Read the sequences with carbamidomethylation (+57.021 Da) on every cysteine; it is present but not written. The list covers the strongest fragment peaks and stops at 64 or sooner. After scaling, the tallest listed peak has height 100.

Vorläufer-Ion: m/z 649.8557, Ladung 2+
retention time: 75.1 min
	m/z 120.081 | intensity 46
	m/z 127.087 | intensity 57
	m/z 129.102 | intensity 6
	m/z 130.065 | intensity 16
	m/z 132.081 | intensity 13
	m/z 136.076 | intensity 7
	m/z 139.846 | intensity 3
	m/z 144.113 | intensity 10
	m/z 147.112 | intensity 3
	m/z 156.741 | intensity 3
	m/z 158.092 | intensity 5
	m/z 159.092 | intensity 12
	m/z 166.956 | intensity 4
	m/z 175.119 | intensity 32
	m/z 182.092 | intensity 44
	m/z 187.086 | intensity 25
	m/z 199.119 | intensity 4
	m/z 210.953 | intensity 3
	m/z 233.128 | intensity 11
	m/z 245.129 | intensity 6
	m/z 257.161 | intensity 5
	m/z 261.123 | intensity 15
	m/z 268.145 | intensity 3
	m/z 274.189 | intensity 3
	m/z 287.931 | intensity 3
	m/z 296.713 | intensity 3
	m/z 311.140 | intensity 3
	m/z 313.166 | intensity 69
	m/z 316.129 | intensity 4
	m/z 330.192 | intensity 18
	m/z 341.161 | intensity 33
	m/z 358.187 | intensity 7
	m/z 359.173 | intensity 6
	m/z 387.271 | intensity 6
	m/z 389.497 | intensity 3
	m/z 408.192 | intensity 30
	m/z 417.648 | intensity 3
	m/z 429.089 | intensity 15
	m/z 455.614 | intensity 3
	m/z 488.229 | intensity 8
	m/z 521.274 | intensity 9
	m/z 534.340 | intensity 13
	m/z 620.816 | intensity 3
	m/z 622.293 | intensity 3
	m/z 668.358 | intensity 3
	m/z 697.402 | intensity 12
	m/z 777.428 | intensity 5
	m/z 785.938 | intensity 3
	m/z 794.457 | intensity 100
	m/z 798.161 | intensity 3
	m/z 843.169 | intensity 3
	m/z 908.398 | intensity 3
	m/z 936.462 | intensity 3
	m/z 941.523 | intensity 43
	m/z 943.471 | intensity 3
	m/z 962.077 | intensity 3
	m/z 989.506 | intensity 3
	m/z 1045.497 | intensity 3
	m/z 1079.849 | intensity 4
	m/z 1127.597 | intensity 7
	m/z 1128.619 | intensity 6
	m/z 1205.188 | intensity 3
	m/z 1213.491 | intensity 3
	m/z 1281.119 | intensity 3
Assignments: y(1) +R 175.119, y(2) +V 274.189, y(3) +L 387.271, y(4) +F 534.340, y(5) +Y 697.402, y(6) +P 794.457, y(7) +F 941.523, y(8) +W 1127.597, b(2) +(carb)-KW 358.187, y(1)-NH3 158.092, y(2)-NH3 257.161, y(6)-NH3 777.428, b(2)-NH3 341.161, b(3)-NH3 488.229, a(1) 144.113, a(2) 330.192, internal-PY-CO 233.128, internal-FP 245.129, internal-PY 261.123, internal-YF 311.140, internal-FPY 408.192, internal-PYFL 521.274, immonium F 120.081, immonium Y 136.076, immonium W 159.092
First choice: (carb)-KWFPYFLVR, secure
Modified residues: carbamylation on the N-terminus
Elemental formula: C67H91N15O12
Error: -0.2 ppm
Protein match: Thiol S-methyltransferase TMT1A (TMT1A, Q9H8H3)
Species: Homo sapiens
Order taken from the database: none

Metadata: Species: Homo sapiens. Conditions of this sample: clinical group: histologically normal; time: adult; material: monocytes; extract: SDS-PAGE gel protein fractionation; method: gel fractionation, LTQ Orbitrap Velos; fraction: 12. Proteolytic enzyme: trypsin. Ion dissociation was performed by HCD.